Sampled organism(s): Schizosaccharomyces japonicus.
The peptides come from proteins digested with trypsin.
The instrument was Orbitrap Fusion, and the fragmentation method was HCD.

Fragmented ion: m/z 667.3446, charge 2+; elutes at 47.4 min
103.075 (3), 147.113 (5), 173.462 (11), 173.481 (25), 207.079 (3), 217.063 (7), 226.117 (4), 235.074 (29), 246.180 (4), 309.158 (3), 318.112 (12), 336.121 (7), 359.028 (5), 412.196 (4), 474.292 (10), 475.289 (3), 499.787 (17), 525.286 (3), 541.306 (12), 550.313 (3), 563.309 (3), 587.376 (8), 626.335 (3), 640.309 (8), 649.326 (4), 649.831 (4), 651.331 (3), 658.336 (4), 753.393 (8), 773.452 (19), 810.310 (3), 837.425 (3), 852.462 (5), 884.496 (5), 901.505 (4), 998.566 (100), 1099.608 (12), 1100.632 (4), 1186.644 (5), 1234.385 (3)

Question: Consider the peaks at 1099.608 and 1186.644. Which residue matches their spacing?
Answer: The observed gap, 87.036, agrees with the residue mass of serine (S), 87.032.

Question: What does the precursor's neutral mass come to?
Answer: Multiplying (m/z − 1.00728) by 2 gives a neutral mass of 1332.675 Da.

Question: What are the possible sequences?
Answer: M[+15.9949]STPQWIDIVK, very high

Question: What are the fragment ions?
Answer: y8 (998.566), b2 (235.074), y6 (773.452), y8^2 (499.787), y9-18^2 (541.306), b3-18 (318.112), y9 (1099.608), y4 (474.292), y5 (587.376), int(PQWIDI) (753.393), int(PQWID) (640.309), b3 (336.121), b2-18 (217.063), y1 (147.113), y10 (1186.644), y7-17 (884.496), y7 (901.505), int(PQW) (412.196), int(PQ) (226.117), precursor-18^2 (658.336), y2 (246.180), a2 (207.079), y9^2 (550.313)

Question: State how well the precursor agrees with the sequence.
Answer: Since the calculated m/z is 667.3447, the error works out to -0.1 ppm.

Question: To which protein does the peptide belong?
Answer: 40S ribosomal protein S19 (rps19b, B6K269), residues 28 to 38.

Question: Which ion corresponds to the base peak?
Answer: m/z 998.566 is due to y8, that is, the last 8 residues (PQWIDIVK), charge 1+.

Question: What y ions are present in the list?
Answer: y1, y2, y4, y5, y6, y7, y8, y9 and y10.